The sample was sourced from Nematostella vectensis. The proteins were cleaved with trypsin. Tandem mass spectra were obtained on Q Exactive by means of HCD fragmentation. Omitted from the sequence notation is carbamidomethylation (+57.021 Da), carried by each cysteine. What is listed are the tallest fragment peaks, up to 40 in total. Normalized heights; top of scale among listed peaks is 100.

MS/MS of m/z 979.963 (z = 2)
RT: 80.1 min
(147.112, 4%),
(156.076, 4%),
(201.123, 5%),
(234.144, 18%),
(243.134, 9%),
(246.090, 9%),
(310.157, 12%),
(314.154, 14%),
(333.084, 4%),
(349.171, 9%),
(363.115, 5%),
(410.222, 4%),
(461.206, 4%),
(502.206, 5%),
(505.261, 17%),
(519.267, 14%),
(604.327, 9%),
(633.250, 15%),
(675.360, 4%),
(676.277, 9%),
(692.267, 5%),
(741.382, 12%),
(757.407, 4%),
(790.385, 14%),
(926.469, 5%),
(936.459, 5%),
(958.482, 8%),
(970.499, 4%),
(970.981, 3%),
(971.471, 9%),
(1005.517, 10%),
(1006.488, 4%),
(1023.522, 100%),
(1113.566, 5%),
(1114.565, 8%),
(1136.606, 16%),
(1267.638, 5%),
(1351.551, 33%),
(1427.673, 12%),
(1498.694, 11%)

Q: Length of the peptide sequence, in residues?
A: 18 amino acid residues.

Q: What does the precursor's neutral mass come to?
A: The m/z less the proton mass (1.00728), all multiplied by 2, is 1957.911 Da.

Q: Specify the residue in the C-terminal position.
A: Lysine, symbol K.

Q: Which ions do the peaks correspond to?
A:
147.11: y1+
201.12: internal SL
234.14: y2+
243.13: internal LE
314.15: b3-H2O+
349.17: y3+
363.12: internal ACM
461.21: b4+
505.26: y5+
519.27: internal PGQHV
604.33: y6+
692.27: b6+
741.38: y7+
926.47: y9+
1005.52: y10-H2O+
1006.49: y10-NH3+
1023.52: y10+
1136.61: y11+
1267.64: y12+
1427.67: y13+
1498.69: y14+

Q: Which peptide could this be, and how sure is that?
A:
1) MSLEACMLPGQHVGVDSK (confidence 0.99)